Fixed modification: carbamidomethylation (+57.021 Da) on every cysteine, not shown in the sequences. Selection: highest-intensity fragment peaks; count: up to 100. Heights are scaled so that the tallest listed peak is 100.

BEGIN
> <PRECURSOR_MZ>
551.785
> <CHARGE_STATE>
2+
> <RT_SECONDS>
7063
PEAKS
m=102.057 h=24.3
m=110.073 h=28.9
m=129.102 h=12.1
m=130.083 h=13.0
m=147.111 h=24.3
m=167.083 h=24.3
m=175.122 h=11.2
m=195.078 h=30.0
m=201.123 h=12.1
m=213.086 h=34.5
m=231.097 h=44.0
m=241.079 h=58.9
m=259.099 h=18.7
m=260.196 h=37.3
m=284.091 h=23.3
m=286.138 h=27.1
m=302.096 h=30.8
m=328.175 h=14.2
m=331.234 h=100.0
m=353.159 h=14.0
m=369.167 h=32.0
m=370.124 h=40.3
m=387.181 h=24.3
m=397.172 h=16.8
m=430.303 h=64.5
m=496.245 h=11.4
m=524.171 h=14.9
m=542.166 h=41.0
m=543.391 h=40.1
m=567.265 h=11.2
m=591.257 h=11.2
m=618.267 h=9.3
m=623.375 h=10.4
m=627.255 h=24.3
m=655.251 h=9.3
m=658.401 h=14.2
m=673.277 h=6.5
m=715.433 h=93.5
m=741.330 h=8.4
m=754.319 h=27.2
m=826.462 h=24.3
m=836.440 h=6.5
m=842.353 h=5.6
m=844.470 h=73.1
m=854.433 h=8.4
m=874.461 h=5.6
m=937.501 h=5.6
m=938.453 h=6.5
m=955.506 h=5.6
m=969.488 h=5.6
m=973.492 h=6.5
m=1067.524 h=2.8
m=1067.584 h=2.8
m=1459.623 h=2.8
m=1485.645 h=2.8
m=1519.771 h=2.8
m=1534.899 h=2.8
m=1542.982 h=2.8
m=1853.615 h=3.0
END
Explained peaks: 129.102 y1-18; 147.111 y1; 231.097 a2; 241.079 b2-18; 260.196 y2; 286.138 int(GDI); 302.096 int(EGD); 331.234 y3; 370.124 b3-18; 430.303 y4; 542.166 b5-18; 543.391 y5; 655.251 b6-18; 658.401 y6; 673.277 b6; 715.433 y7; 754.319 b7-18; 826.462 y8-18; 844.470 y8; 938.453 b9-18; 955.506 y9-18
Ranking:
#1 EEEGDIVALK (99%)
Formula: C47H79N11O19 | Calculated monoisotopic mass: 1101.5554 Da | Cleavages seen: 8 of 9 | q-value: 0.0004 | Termini: one end was not made by the enzyme | Residues the ladder does not order: none

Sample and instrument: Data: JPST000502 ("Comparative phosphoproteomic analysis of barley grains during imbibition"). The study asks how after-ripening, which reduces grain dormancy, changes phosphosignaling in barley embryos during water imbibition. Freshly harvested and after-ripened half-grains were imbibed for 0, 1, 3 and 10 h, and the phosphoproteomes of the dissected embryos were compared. The sample: organism: Hordeum vulgare; strain: Golden Promise; material: embryo; extract: phosphopeptide enrichment (HAMMOC, titania). Proteolytic enzyme: trypsin. The instrument in this experiment was TripleTOF 5600.